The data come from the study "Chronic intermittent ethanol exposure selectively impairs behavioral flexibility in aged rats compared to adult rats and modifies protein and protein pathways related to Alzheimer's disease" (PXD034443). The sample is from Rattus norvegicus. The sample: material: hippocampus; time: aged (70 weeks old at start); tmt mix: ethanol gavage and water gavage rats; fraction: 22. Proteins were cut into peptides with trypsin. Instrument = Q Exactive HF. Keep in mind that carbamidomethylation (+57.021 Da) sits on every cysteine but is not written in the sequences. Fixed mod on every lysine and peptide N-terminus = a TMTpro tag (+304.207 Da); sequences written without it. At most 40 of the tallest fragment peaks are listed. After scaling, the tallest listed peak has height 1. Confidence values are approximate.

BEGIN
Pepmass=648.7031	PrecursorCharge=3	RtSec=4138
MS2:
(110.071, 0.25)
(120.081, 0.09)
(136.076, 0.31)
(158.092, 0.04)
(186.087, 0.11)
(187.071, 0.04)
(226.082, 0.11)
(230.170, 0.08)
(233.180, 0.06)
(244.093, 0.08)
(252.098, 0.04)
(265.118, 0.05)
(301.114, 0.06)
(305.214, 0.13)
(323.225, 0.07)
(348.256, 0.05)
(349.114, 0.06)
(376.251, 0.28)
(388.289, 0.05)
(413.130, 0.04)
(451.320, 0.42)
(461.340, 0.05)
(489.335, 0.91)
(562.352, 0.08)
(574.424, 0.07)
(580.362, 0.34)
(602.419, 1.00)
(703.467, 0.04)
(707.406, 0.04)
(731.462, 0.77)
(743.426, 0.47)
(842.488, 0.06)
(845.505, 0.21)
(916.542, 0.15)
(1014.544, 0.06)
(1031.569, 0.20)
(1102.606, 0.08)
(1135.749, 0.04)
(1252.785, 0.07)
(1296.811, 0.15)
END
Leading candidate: ALIENADAVYEK (confident, 99%)
Modified residues: only the fixed ones
Cleavages seen: 11 of 11
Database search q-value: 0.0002
From protein: Phosphoinositide phospholipase C (Plcl2, F1M324)
Position in protein: 1014-1025
Order not shown by the fragments: none
Matched peaks: imm(Y) 136.076, int. NA-CO 158.092, int. NA 186.087, int. AD 187.071, int. EN-H2O 226.082, int. EN 244.093, int. NAD 301.114, cleaved tag 305.214, a_1 348.256, b_1 376.251, y_1 451.320, a_2 461.340, b_2 489.335, y_2-H2O 562.352, a_3 574.424, y_2 580.362, b_3 602.419, a_4 703.467, b_4 731.462, y_3 743.426, y_4 842.488, b_5 845.505, b_6 916.542, b_7-NH3 1014.544, b_7 1031.569, b_8 1102.606